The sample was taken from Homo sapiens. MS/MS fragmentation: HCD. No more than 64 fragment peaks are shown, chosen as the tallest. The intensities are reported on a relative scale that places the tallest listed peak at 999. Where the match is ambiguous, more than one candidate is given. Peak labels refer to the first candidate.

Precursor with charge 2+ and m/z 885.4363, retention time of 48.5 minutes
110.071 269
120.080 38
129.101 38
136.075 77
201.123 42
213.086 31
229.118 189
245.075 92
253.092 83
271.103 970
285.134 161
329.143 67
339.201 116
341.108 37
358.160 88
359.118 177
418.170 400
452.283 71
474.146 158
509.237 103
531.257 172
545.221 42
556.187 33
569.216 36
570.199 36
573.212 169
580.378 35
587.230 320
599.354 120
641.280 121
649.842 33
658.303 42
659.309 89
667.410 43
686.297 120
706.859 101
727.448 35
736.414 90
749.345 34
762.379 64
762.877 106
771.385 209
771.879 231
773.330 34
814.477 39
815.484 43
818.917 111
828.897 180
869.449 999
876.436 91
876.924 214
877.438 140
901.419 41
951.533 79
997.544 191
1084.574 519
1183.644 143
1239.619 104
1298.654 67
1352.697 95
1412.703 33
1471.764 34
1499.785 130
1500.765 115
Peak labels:
110.071: imm. H
120.080: imm. F
201.123: a_2+
229.118: b_2+
245.075: internal DE
253.092: y_2-H2O+
271.103: y_2+
285.134: internal FH
329.143: internal NDV
339.201: internal PLQ
341.108: internal DEN-H2O
358.160: b_3+
359.118: internal DEN
418.170: y_3+
452.283: internal PLQI
474.146: internal DEND
531.257: y_4+
569.216: b_5-H2O+
570.199: b_5-NH3+
587.230: b_5+
599.354: internal PLQIF
649.842: y_11++
658.303: a_6+
659.309: y_5+
686.297: b_6+
706.859: y_12++
736.414: internal PLQIFH
762.379: y_13-H2O++
762.877: y_13-NH3++
771.385: y_13++
773.330: b_7+
818.917: b_14++
828.897: y_14++
869.449: y_7+
876.436: parent-H2O++
876.924: parent-NH3++
901.419: b_8+
997.544: y_8+
1084.574: y_9+
1183.644: y_10+
1239.619: b_11+
1352.697: b_12+
1412.703: y_12+
1499.785: b_13+
What it could be:
* IDENDVSKPLQIFHD: 0.99
Modified residues: none; Molecular formula: C78H120N20O27; Mass error: -2.9 ppm; Intensity explained: 83%; Protein: Mediator of RNA polymerase II transcription subunit 14 (MED14, O60244); Location: 361-375; Organism: Homo sapiens; Neutral mass: 1768.858 Da; Residues whose order the peaks leave open: P9-L10